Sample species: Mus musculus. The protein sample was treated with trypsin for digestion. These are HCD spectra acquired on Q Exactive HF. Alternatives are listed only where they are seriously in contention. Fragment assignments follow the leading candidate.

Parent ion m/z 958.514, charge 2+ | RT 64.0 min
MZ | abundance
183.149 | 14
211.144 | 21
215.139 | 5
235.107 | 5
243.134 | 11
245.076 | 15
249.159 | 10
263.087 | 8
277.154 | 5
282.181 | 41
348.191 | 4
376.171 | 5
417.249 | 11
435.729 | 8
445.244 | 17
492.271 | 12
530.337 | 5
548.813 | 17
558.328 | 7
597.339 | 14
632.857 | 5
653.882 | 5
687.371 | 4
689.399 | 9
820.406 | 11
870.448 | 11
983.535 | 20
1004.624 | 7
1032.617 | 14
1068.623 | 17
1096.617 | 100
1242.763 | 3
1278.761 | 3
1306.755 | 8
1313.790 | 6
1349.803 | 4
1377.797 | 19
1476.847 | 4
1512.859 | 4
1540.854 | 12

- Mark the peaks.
  - internal PL-CO, 183.149
- internal PL, 211.144
- internal EL-CO, 215.139
- internal AY, 235.107
- internal EL, 243.134
- y2-H2O, 245.076
- internal YI-CO, 249.159
- y2, 263.087
- internal YI, 277.154
- internal PLA, 282.181
- internal LAY, 348.191
- y3, 376.171
- internal PLAY, 445.244
- b8 2+, 492.271
- b9 2+, 548.813
- internal PLAYI, 558.328
- b10 2+, 597.339
- b11 2+, 653.882
- internal PLAYIE, 687.371
- b12 2+, 689.399
- y7, 820.406
- b7, 870.448
- b8, 983.535
- b9-CH4SO, 1032.617
- a9, 1068.623
- b9, 1096.617
- b11-CH4SO, 1242.763
- a11, 1278.761
- b11, 1306.755
- b12-CH4SO, 1313.790
- a12, 1349.803
- b12, 1377.797
- b13-CH4SO, 1476.847
- a13, 1512.859
- b13, 1540.854

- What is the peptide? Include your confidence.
  - M(+15.99)LRPLNELLPLAYIED	probable, 95%
- MLRP(+15.99)LNELLPLAYIED	outside chance, 5%

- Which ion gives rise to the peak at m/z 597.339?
  You are looking at b10 2+ at m/z 597.339, which corresponds to the first 10 residues (MLRPLNELLP), charge 2+.

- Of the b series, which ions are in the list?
  b7, b8, b9, b10, b11, b12 and b13.

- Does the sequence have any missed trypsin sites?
  No site was missed.